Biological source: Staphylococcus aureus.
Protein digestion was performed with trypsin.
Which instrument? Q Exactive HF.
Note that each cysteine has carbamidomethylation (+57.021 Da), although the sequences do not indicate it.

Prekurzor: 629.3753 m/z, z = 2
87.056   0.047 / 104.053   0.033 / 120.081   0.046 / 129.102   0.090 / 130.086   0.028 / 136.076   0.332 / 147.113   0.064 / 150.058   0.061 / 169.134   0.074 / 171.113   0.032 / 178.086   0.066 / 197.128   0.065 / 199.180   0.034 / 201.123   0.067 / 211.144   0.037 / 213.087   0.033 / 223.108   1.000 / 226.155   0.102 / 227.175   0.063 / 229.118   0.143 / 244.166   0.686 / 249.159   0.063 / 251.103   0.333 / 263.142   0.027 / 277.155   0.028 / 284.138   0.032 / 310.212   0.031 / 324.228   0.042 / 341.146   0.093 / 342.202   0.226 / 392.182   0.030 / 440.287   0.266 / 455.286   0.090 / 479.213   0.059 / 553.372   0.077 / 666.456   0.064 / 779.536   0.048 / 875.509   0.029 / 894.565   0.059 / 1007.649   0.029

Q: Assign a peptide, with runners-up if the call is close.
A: SYLDILLPVPK 0.99

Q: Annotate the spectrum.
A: y1-H2O at 129.102, y1-NH3 at 130.086, imm Y at 136.076, y1 at 147.113, internal-PV-CO at 169.134, internal-PV at 197.128, internal-IL-CO at 199.180, internal-LD-CO at 201.123, internal-LP at 211.144, a2 at 223.108, y2-H2O at 226.155, internal-IL at 227.175, internal-LD at 229.118, y2 at 244.166, internal-YL-CO at 249.159, b2 at 251.103, internal-YL at 277.155, internal-LPV at 310.212, internal-LLP at 324.228, internal-LDI at 342.202, internal-YLD at 392.182, y4 at 440.287, internal-LDIL at 455.286, b4 at 479.213, y5 at 553.372, y6 at 666.456, y7 at 779.536, y8 at 894.565, y9 at 1007.649

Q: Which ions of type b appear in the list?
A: b2 and b4.

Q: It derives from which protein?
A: Multidrug ABC transporter ATP-binding protein (TMSFP482_17330, A0A5S9EVK9), residues 250 to 260; the same sequence is also encoded elsewhere (other genes: 17).

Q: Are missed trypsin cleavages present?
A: Count: 0.

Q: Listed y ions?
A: y1, y2, y4, y5, y6, y7, y8 and y9.